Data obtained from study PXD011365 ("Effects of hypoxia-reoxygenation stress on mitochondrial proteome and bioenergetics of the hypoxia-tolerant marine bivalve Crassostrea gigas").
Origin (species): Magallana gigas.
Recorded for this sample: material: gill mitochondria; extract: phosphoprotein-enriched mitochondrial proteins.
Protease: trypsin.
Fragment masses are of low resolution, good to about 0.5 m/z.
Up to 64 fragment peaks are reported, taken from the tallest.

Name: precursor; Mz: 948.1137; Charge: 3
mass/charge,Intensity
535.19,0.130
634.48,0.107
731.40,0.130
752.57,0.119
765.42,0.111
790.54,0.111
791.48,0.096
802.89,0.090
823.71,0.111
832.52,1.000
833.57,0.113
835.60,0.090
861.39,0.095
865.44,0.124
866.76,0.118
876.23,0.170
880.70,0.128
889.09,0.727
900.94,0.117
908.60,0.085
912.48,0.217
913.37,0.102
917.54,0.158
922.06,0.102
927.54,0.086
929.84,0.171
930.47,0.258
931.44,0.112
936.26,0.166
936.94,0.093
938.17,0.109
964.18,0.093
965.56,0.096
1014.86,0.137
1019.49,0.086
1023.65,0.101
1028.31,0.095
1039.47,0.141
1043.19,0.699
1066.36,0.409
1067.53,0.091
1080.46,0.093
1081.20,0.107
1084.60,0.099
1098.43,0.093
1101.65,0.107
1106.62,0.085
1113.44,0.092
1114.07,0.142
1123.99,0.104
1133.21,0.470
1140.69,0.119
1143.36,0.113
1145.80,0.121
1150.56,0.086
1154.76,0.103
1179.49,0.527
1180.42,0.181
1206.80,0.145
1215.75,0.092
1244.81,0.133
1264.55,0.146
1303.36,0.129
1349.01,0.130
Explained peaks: [(535.19, "y4"), (634.48, "y5"), (765.42, "y6"), (912.48, "y7"), (832.52, "y14^2+"), (889.09, "y15^2+"), (1084.60, "y18^2+"), (1133.21, "y19^2+"), (1206.80, "y20^2+"), (1066.36, "b9"), (1179.49, "b10"), (1039.47, "b18^2+"), (1154.76, "b20^2+"), (913.37, "y7 13C"), (1067.53, "b9 13C"), (1180.42, "b10 13C")]
Likeliest peptide: DAEDFPYEVLPADQIVQFMVDC[Carbamidomethyl]IK (prob. 90%)
PTMs: carbamidomethylation on C22
Formula: C128H192N28O41S2
Calculated mass: 2841.3241 Da
Observed mass: 2841.319 Da
Order taken from the database: D1-D4, Y7-V9, P11-Q17, D21-K24